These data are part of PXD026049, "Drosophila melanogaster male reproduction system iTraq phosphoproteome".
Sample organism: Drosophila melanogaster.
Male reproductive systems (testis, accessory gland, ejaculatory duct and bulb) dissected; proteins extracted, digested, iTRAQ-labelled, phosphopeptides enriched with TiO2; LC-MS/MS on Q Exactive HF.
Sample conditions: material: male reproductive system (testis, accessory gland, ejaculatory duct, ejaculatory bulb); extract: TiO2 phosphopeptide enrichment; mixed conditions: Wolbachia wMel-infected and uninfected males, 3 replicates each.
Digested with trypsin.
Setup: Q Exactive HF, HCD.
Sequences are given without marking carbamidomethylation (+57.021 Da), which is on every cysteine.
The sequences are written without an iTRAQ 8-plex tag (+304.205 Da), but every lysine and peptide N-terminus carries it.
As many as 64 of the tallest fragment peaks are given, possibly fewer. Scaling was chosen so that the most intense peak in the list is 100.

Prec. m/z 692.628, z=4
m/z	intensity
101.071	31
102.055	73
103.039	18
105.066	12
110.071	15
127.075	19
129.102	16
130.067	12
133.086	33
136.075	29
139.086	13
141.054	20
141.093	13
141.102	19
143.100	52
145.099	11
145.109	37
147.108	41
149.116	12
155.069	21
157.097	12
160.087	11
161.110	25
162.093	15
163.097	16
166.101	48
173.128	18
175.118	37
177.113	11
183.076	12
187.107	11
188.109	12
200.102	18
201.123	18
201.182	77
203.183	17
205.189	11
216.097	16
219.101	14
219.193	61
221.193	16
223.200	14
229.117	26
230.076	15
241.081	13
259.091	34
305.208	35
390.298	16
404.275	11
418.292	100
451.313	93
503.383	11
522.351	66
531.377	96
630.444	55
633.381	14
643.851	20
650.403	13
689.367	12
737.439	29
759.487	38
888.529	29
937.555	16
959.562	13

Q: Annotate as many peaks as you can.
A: y1 +K = 451.31, y2 +A = 522.35, y3 +Q = 650.40, y4 +S = 737.44, y6 +SL = 937.56, b1 +L = 418.29, b2 +I = 531.38, b3 +V = 630.44, b4 +E = 759.49, b5 +E = 888.53, b6 +A = 959.56, y3-NH3 = 633.38, a1 = 390.30, a2 = 503.38, Q immonium = 101.07, E immonium = 102.06, whole tag = 305.21

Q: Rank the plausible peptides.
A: LIVEEAQNDDNSVVSLSQAK (99%)

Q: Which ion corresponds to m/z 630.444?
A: Identity of m/z 630.444: b3 - the first 3 residues (LIV), charge 1+.

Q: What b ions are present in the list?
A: b1, b2, b3, b4, b5 and b6.

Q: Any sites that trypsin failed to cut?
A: None.

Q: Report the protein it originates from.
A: Transitional endoplasmic reticulum ATPase TER94 (TER94, Q7KN62), residues 23 to 42; the same sequence is also encoded elsewhere (other genes: 1).